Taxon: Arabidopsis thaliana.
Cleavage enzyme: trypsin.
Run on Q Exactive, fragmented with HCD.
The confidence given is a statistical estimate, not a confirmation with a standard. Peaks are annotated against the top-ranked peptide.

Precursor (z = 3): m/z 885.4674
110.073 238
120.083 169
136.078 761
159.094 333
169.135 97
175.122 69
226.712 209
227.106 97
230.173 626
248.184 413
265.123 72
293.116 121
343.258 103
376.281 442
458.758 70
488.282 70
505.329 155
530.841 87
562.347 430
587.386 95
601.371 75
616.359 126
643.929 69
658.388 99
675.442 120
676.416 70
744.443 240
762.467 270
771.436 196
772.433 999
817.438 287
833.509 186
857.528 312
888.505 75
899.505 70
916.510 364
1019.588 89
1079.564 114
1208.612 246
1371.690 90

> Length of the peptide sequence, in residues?
20 amino acid residues.

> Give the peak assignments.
{"y1": 376.281, "y2": 505.329, "y3": 562.347, "y4": 675.442, "y5": 762.467, "y6": 833.509, "y7": 1019.588, "b1": 343.258, "b4": 616.359, "b7": 817.438, "b8": 916.510, "b9": 1079.564, "b10": 1208.612, "b11": 1371.690, "y5-H2O": 744.443, "a8": 888.505, "YT internal": 265.123, "YE internal": 293.116, "imm Y": 136.078, "imm W": 159.094, "cleaved tag": 230.173}

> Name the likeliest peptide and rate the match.
(tmt)-LASDGSGVYEYYTWASLGEK(tmt)
Certainty: 0.99

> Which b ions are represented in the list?
b1, b4, b7, b8, b9, b10 and b11.